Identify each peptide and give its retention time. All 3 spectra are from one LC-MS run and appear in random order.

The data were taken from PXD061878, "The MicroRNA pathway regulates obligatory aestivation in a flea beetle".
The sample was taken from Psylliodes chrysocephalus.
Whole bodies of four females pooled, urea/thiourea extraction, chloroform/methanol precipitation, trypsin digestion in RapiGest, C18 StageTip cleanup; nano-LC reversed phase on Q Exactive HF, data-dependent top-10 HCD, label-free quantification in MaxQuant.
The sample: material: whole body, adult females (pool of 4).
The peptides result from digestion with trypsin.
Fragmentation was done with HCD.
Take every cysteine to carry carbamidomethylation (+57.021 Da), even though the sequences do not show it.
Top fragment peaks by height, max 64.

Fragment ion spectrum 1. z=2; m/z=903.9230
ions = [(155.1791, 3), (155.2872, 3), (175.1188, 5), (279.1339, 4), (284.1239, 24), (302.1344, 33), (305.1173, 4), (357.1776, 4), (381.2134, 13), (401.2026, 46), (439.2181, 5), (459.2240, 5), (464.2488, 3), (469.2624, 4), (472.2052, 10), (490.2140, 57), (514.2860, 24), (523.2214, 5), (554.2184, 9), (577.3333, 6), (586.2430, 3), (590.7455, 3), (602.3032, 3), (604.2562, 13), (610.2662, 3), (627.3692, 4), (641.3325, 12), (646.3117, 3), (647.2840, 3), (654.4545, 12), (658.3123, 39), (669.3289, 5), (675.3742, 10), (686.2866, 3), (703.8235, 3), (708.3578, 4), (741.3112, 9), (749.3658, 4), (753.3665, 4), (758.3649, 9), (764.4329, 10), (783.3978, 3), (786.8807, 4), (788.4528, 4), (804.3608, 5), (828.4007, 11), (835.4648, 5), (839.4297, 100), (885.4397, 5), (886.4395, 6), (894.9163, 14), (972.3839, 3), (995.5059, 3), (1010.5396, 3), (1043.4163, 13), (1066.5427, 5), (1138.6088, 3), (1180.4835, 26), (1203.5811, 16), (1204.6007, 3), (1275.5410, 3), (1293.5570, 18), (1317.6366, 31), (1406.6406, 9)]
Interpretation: DSVVILHACAHNPTGTD (very high)
Fragment annotation:
b3-H2O+	284.1239
b3+	302.1344
PTGT internal	357.1776
b4+	401.2026
y5-H2O+	472.2052
y5+	490.2140
b5+	514.2860
y6-H2O+	586.2430
y11++	590.7455
b11++	602.3032
y6+	604.2562
b6+	627.3692
y12++	647.2840
y13++	703.8235
y7+	741.3112
b14-H2O++	749.3658
y14++	753.3665
b14++	758.3649
b7+	764.4329
b15++	786.8807
b16-H2O++	828.4007
b8+	835.4648
p-H2O++	894.9163
y9+	972.3839
b9+	995.5059
y10+	1043.4163
b10+	1066.5427
y11+	1180.4835
b11+	1203.5811
y12-H2O+	1275.5410
y12+	1293.5570
b12+	1317.6366
y13+	1406.6406
RT: 30.3 min

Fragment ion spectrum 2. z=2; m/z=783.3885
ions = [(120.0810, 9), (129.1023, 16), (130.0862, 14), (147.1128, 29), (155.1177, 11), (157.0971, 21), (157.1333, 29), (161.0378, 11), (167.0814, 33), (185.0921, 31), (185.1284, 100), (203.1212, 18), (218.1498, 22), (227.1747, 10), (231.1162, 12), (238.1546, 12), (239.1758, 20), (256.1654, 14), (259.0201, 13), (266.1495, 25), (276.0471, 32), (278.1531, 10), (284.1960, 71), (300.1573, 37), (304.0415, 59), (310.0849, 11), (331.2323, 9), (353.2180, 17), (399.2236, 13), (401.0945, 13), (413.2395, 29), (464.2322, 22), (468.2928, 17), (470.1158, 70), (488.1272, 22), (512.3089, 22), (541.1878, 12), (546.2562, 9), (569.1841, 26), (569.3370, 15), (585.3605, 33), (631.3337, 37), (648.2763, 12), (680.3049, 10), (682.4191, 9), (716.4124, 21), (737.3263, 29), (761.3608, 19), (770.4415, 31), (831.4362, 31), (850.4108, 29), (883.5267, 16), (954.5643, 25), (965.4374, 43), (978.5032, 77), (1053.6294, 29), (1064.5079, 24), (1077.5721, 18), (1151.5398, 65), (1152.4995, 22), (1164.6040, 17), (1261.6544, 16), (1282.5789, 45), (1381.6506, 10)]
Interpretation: LAVMSVDLGSEWMK (very high)
Fragment annotation:
y1-H2O+	129.1023
y1-NH3+	130.0862
y1+	147.1128
a2+	157.1333
b2+	185.1284
y2+	278.1531
b3+	284.1960
y3+	464.2322
y5+	680.3049
y6+	737.3263
y7+	850.4108
y8+	965.4374
y9+	1064.5079
y10+	1151.5398
y11+	1282.5789
y12+	1381.6506
RT: 69.7 min

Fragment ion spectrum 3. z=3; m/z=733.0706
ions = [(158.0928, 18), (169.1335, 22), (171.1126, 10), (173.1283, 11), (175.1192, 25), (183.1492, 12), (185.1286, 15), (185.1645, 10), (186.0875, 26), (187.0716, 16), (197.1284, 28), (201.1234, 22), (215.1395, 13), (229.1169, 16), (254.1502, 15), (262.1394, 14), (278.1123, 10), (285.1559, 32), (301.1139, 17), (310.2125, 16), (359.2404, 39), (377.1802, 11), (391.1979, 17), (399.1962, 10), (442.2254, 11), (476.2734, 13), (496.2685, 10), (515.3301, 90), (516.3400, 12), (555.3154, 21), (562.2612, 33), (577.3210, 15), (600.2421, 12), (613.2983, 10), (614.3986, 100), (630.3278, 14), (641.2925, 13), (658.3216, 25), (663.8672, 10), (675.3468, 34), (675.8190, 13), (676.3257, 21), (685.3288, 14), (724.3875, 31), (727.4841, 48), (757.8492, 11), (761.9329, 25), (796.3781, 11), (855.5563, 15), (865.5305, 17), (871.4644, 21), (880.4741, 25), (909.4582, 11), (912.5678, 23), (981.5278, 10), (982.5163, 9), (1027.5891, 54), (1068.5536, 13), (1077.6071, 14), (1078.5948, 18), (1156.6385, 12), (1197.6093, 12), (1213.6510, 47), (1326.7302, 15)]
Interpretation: NAVNYLPVIGEN[+0.9840]GQIVGVAIR (very high)
Fragment annotation:
a2+	158.0928
PV-CO internal	169.1335
AV internal	171.1126
y1+	175.1192
AI internal	185.1286
b2+	186.0875
GE internal	187.0716
PV internal	197.1284
NY internal	278.1123
b3+	285.1559
N[+0.9840]GQ internal	301.1139
LPV internal	310.2125
y3+	359.2404
VNY internal	377.1802
NYL internal	391.1979
b4+	399.1962
y5+	515.3301
b5+	562.2612
y6+	614.3986
b6-NH3+	658.3216
y13++	663.8672
b6+	675.3468
y7+	727.4841
y15++	761.9329
b8+	871.4644
y9+	912.5678
y10+	1027.5891
y11+	1156.6385
y12+	1213.6510
y13+	1326.7302
RT: 77.0 min